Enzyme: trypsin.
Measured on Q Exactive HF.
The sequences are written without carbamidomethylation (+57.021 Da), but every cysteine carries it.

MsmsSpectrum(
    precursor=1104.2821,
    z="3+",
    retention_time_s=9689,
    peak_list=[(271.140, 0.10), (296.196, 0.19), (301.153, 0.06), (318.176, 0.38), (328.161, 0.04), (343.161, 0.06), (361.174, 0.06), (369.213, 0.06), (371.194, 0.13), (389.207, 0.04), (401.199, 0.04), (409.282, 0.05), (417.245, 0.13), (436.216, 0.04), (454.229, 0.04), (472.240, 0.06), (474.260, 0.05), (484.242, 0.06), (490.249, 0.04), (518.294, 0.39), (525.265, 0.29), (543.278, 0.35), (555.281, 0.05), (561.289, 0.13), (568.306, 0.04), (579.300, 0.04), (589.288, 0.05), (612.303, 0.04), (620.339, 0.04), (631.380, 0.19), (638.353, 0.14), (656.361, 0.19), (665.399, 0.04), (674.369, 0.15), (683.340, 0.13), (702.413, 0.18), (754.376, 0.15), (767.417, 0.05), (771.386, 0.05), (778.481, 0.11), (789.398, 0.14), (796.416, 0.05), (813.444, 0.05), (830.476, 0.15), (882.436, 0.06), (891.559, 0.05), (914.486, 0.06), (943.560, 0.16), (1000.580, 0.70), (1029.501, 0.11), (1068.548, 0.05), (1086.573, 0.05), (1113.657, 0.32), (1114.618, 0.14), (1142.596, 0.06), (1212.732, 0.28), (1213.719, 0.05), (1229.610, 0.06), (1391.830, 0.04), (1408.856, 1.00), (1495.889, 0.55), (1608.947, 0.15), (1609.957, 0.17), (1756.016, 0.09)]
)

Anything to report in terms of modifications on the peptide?
No reportable modification.

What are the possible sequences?
TVSTTAIDPTVAAGAAQFLSPVVLGLQALTVNGK
Assignment confidence: near certain, 99%

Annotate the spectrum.
mz,ion
271.140,int. AAQ
296.196,int. PVV
301.153,y3-NH3
318.176,y3
328.161,int. GAAQ
361.174,int. STTA
369.213,int. PTVA
371.194,b4-H2O
389.207,b4
409.282,int. PVVL
417.245,y4
472.240,b5-H2O
490.249,b5
518.294,y5
543.278,b6-H2O
561.289,b6
631.380,y6
656.361,b7-H2O
674.369,b7
702.413,y7
771.386,b8-H2O
789.398,b8
813.444,y8-NH3
830.476,y8
943.560,y9
1000.580,y10
1068.548,b11-H2O
1086.573,b11
1113.657,y11
1212.732,y12
1391.830,y14-NH3
1408.856,y14
1495.889,y15
1608.947,y16
1609.957,y16 iso1
1756.016,y17

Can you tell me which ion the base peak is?
m/z 1408.856 represents y14, namely the last 14 residues (PVVLGLQALTVNGK), charge 1+.

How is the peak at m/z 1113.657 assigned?
That peak, m/z 1113.657, is y11: the last 11 residues (LGLQALTVNGK), charge 1+.